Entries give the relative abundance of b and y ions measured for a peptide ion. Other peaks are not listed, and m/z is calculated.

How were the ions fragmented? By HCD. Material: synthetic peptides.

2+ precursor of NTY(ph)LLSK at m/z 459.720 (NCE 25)
mz = 703.343; intensity = 100.0; ion = y5+ / mz = 234.145; intensity = 79.0; ion = y2+ / mz = 804.390; intensity = 39.0; ion = y6+ / mz = 402.699; intensity = 36.0; ion = y6++ / mz = 460.313; intensity = 35.0; ion = y4+ /
mz = 347.229; intensity = 31.0; ion = y3+ / mz = 147.113; intensity = 27.0; ion = y1+ / mz = 216.098; intensity = 26.0; ion = b2+ / mz = 572.212; intensity = 9.0; ion = b4+ / mz = 459.128; intensity = 7.0; ion = b3+

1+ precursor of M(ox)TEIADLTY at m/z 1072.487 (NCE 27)
mz = 249.090; intensity = 100.0; ion = b2+ / mz = 378.133; intensity = 95.0; ion = b3+ / mz = 677.281; intensity = 94.0; ion = b6+ / mz = 491.217; intensity = 81.0; ion = b4+ / mz = 562.254; intensity = 38.0; ion = b5+ /
mz = 790.365; intensity = 34.0; ion = b7+ / mz = 891.413; intensity = 31.0; ion = b8+ / mz = 283.129; intensity = 10.0; ion = y2+

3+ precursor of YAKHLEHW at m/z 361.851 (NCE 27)
mz = 460.741; intensity = 100.0; ion = y7++ / mz = 721.342; intensity = 52.0; ion = y5+ / mz = 361.174; intensity = 43.0; ion = y5++ / mz = 205.097; intensity = 34.0; ion = y1+ / mz = 440.227; intensity = 33.0; ion = b7++ /
mz = 584.283; intensity = 26.0; ion = y4+ / mz = 342.156; intensity = 23.0; ion = y2+ / mz = 425.222; intensity = 20.0; ion = y6++ / mz = 471.199; intensity = 17.0; ion = y3+ / mz = 235.108; intensity = 7.0; ion = b2+ /
mz = 292.645; intensity = 6.0; ion = y4++ / mz = 500.262; intensity = 4.0; ion = b4+ / mz = 742.388; intensity = 4.0; ion = b6+ / mz = 250.634; intensity = 3.0; ion = b4++ / mz = 363.203; intensity = 1.0; ion = b3+ /
mz = 613.346; intensity = 1.0; ion = b5+

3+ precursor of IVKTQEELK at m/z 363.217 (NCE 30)
mz = 747.388; intensity = 100.0; ion = y6+ / mz = 438.245; intensity = 45.0; ion = y7++ / mz = 260.197; intensity = 29.0; ion = y2+ / mz = 147.113; intensity = 26.0; ion = y1+ / mz = 487.779; intensity = 20.0; ion = y8++ /
mz = 518.282; intensity = 13.0; ion = y4+ / mz = 646.341; intensity = 12.0; ion = y5+ / mz = 875.483; intensity = 12.0; ion = y7+ / mz = 389.239; intensity = 7.0; ion = y3+ / mz = 213.160; intensity = 3.0; ion = b2+ /
mz = 828.446; intensity = 3.0; ion = b7+

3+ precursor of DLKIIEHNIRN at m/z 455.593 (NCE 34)
mz = 327.178; intensity = 100.0; ion = y5++ / mz = 504.783; intensity = 96.0; ion = y8++ / mz = 568.830; intensity = 95.0; ion = y9++ / mz = 516.289; intensity = 73.0; ion = y4+ / mz = 448.241; intensity = 70.0; ion = y7++ /
mz = 402.246; intensity = 51.0; ion = y3+ / mz = 782.390; intensity = 36.0; ion = y6+ / mz = 653.348; intensity = 34.0; ion = y5+ / mz = 391.699; intensity = 32.0; ion = y6++ / mz = 895.474; intensity = 25.0; ion = y7+ /
mz = 470.297; intensity = 22.0; ion = b4+ / mz = 133.061; intensity = 21.0; ion = y1+ / mz = 229.118; intensity = 21.0; ion = b2+ / mz = 289.162; intensity = 19.0; ion = y2+ / mz = 425.245; intensity = 13.0; ion = b7++ /
mz = 357.213; intensity = 12.0; ion = b3+ / mz = 712.424; intensity = 8.0; ion = b6+ / mz = 482.267; intensity = 6.0; ion = b8++ / mz = 583.381; intensity = 6.0; ion = b5+ / mz = 625.372; intensity = 4.0; ion = y10++ /
mz = 1008.559; intensity = 2.0; ion = y8+ / mz = 849.483; intensity = 1.0; ion = b7+

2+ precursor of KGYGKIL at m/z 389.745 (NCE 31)
mz = 534.303; intensity = 100.0; ion = b5+ / mz = 186.124; intensity = 98.5; ion = b2+ / mz = 132.102; intensity = 49.2; ion = y1+ / mz = 406.208; intensity = 44.6; ion = b4+ / mz = 349.187; intensity = 33.8; ion = b3+ /
mz = 245.186; intensity = 16.9; ion = y2+ / mz = 650.387; intensity = 15.4; ion = y6+ / mz = 647.388; intensity = 12.3; ion = b6+ / mz = 324.197; intensity = 9.2; ion = b6++ / mz = 430.302; intensity = 7.7; ion = y4+ /
mz = 373.281; intensity = 6.2; ion = y3+ / mz = 593.366; intensity = 4.6; ion = y5+ / mz = 267.655; intensity = 3.1; ion = b5++ / mz = 297.186; intensity = 3.1; ion = y5++

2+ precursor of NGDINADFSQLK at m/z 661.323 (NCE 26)
mz = 922.463; intensity = 100.0; ion = y8+ / mz = 287.099; intensity = 69.0; ion = b3+ / mz = 172.072; intensity = 41.0; ion = b2+ / mz = 808.420; intensity = 39.0; ion = y7+ / mz = 737.383; intensity = 37.0; ion = y6+ /
mz = 1035.547; intensity = 35.0; ion = y9+ / mz = 400.183; intensity = 19.0; ion = b4+ / mz = 622.356; intensity = 17.0; ion = y5+ / mz = 475.287; intensity = 15.0; ion = y4+ / mz = 1150.574; intensity = 12.0; ion = y10+ /
mz = 147.113; intensity = 10.0; ion = y1+ / mz = 260.197; intensity = 8.0; ion = y2+ / mz = 585.263; intensity = 6.0; ion = b6+ / mz = 514.226; intensity = 5.0; ion = b5+ / mz = 518.277; intensity = 4.0; ion = y9++ /
mz = 388.255; intensity = 3.0; ion = y3+ / mz = 1207.595; intensity = 3.0; ion = y11+ / mz = 461.735; intensity = 2.0; ion = y8++ / mz = 604.301; intensity = 2.0; ion = y11++ / mz = 700.290; intensity = 2.0; ion = b7+ /
mz = 847.358; intensity = 2.0; ion = b8+ / mz = 1062.449; intensity = 2.0; ion = b10+ / mz = 1175.533; intensity = 2.0; ion = b11+

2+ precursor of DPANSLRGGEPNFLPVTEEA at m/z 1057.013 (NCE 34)
mz = 645.309; intensity = 100.0; ion = y6+ / mz = 997.470; intensity = 39.0; ion = b10+ / mz = 678.321; intensity = 37.0; ion = b13++ / mz = 1468.718; intensity = 31.0; ion = b14+ / mz = 604.786; intensity = 30.0; ion = b12++ /
mz = 449.188; intensity = 21.0; ion = y4+ / mz = 219.098; intensity = 18.0; ion = y2+ / mz = 1355.634; intensity = 14.0; ion = b13+ / mz = 1208.565; intensity = 11.0; ion = b12+ / mz = 734.863; intensity = 10.0; ion = b14++ /
mz = 758.393; intensity = 10.0; ion = y7+ / mz = 213.087; intensity = 9.0; ion = b2+ / mz = 754.384; intensity = 9.0; ion = b7+ / mz = 284.124; intensity = 7.0; ion = b3+ / mz = 398.167; intensity = 5.0; ion = b4+ /
mz = 547.765; intensity = 5.0; ion = b11++ / mz = 883.447; intensity = 5.0; ion = b17++ / mz = 348.140; intensity = 4.0; ion = y3+ / mz = 868.427; intensity = 4.0; ion = b9+ / mz = 485.199; intensity = 3.0; ion = b5+ /
mz = 499.239; intensity = 3.0; ion = b10++ / mz = 548.256; intensity = 3.0; ion = y5+ / mz = 783.389; intensity = 3.0; ion = b15++ / mz = 1116.557; intensity = 3.0; ion = y10+ / mz = 598.283; intensity = 2.0; ion = b6+ /
mz = 811.406; intensity = 2.0; ion = b8+ / mz = 1094.522; intensity = 2.0; ion = b11+